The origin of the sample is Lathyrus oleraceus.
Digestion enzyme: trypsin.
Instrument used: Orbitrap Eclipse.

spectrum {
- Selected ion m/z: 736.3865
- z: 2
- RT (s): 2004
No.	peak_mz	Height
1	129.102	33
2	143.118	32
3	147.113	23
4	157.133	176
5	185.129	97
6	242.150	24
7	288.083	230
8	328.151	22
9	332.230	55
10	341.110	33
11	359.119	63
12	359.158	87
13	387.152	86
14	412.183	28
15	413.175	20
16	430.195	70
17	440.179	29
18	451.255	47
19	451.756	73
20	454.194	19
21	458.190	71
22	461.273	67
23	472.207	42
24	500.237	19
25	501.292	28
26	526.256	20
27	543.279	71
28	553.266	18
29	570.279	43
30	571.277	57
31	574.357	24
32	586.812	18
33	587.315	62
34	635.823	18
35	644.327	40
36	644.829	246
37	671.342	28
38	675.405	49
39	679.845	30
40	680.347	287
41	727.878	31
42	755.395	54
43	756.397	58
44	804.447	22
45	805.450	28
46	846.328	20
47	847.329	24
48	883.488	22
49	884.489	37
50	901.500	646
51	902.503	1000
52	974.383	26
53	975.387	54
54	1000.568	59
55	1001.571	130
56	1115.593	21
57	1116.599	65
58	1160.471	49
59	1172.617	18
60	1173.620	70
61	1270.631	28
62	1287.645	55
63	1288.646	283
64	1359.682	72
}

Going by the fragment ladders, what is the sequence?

Precursor record: m/z 736.3865 | charge 2+ | neutral mass 1470.758 Da.

We read the y series from the C-terminus, starting from water plus a proton (19.018):
y1 147.113: +128.095 = K
y3 332.230: +185.117 = perhaps G + K (order unknown)
y4 461.273: +129.043 = E
y5 574.357: +113.084 = L/I
y6 675.405: +101.048 = T
y7 804.447: +129.042 = E
y8 901.500: +97.053 = P
y9 1000.568: +99.068 = V
y10 1115.593: +115.025 = D
y11 1172.617: +57.024 = G
y12 1287.645: +115.028 = a mass that would fit D
From the final y ion to the full peptide (MH+): 184.12 = perhaps A + L/I (order unknown)

b series, N-terminal residue first, counted from a proton (1.007):
b2 185.129: +184.122 = perhaps A + L/I (order unknown)
b ion 472.207: +287.078 = a stretch of undetermined residues
b ion 571.277: +99.070 = V

Sequence with mass gaps: {184.122}{115.028}GDVPETLE{185.117}K. Each L may be isoleucine.

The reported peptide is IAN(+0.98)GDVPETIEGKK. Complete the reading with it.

IA accounts for the 184.122 gap (calc. 184.121).
N(+0.98) accounts for the 115.028 gap (calc. 115.027).
GK accounts for the 185.117 gap (calc. 185.116).
Total: 1470.757 Da calculated, 1470.758 Da from the precursor.

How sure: 0.99
Marked peaks: 901.500 (y8), 288.083 (N(+0.98)GD internal), 157.133 (a2), 185.129 (b2), 387.152 (N(+0.98)GDV internal), 543.279 (a6), 461.273 (y4), 359.119 (AN(+0.98)GD internal), 1000.568 (y9), 571.277 (b6), 332.230 (y3), 1287.645 (y12), 675.405 (y6), 451.255 (y8^2+), 570.279 (PETIE internal), 472.207 (b5), 644.327 (y12^2+), 129.102 (y1-18), 727.878 (precursor-17^2+), 679.845 (y13^2+), 574.357 (y5), 147.113 (y1), 328.151 (PET internal), 804.447 (y7), 883.488 (y8-18), 1115.593 (y10), 454.194 (b5-18), 1172.617 (y11), 586.812 (y11^2+), 553.266 (b6-18)